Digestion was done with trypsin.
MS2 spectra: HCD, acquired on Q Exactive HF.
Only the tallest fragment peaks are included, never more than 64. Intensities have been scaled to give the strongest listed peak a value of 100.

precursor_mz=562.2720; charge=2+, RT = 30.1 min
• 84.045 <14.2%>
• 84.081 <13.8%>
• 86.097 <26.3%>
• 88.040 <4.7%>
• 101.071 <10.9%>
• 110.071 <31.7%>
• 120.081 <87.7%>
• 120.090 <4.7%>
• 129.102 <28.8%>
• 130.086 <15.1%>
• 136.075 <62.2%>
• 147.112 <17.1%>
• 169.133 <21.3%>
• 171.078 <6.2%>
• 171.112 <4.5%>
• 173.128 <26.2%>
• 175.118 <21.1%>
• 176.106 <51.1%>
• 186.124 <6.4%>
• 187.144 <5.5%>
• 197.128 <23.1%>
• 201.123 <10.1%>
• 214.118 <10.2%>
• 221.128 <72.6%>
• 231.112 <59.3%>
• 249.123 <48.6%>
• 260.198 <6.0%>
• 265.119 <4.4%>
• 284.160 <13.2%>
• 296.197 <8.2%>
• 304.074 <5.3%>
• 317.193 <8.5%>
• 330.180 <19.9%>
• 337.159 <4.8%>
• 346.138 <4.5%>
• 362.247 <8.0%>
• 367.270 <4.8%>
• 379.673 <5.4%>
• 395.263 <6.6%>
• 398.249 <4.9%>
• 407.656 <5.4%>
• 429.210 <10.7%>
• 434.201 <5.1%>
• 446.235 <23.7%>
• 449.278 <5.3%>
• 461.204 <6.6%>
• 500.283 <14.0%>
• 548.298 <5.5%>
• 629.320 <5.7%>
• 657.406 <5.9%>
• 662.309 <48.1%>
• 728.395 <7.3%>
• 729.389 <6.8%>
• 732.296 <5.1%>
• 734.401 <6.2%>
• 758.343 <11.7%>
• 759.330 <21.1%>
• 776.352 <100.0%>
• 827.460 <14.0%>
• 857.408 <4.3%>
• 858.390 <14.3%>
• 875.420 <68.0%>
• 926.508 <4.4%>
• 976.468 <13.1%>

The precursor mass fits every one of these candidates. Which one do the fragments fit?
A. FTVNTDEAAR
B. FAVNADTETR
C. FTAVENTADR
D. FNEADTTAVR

Best fit: A

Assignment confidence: very high
Annotation: y7 (776.352) | imm. F (120.081) | a2 (221.128) | y8 (875.420) | b2-18 (231.112) | b2 (249.123) | y6 (662.309) | internal TV-28 (173.128) | y4 (446.235) | y7-17 (759.330) | y1 (175.118) | b3-18 (330.180) | y8-17 (858.390) | imm. E-18 (84.045) | y9 (976.468) | y7-18 (758.343) | y4-17 (429.210) | internal VN (214.118) | internal TV (201.123) | y3 (317.193) | internal VN-28 (186.124) | y7-18^2 (379.673) | imm. D (88.040) | y8-18 (857.408)